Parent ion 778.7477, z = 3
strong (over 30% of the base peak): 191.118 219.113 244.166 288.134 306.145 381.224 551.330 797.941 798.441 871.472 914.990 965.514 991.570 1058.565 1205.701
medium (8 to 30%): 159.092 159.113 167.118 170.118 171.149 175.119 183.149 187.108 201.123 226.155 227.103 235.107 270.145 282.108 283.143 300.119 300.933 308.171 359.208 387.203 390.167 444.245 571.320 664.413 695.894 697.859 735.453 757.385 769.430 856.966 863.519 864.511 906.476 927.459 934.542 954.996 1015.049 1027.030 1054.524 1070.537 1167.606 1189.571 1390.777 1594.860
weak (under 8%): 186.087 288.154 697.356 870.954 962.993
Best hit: AFSVTSFGFGQK[hydroxyisobutyryl]GAQAIGIHPK
Est. probability: 90%
Modifications: hydroxyisobutyrylation on K12
Formula: C108H164N28O30
Precursor mass error: +1.9 ppm
Matched intensity: 76%
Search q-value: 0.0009
Observed mass: 2333.221 Da
What each peak is: internal SV-CO 159.113, internal GQ 186.087, internal SV 187.108, y(3)++ 191.118, internal VT 201.123, b(2)+ 219.113, y(2)-H2O+ 226.155, internal FS 235.107, y(2)+ 244.166, internal SVT-H2O 270.145, b(3)-H2O+ 288.134, internal SVT 288.154, b(3)+ 306.145, internal GIH 308.171, y(3)+ 381.224, b(4)-H2O+ 387.203, y(5)+ 551.330, y(6)+ 664.413, y(13)++ 695.894, y(7)+ 735.453, y(14)++ 769.430, y(15)++ 797.941, y(15)++ isotope 798.441, y(16)++ 871.472, y(17)-NH3++ 906.476, y(17)++ 914.990, y(9)+ 934.542, y(18)++ 965.514, y(10)+ 991.570, y(19)++ 1015.049, y(20)++ 1058.565, y(11)+ 1205.701, y(13)+ 1390.777, y(15)+ 1594.860

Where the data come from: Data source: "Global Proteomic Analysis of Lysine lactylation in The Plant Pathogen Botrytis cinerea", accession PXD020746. The sample: organism: Botrytis cinerea; strain: B05.10; material: mycelium; genotype: wild type; medium: YEPD; extract: anti-lactyllysine enriched tryptic peptides. The digest was prepared with trypsin. Setup: Q Exactive HF, HCD.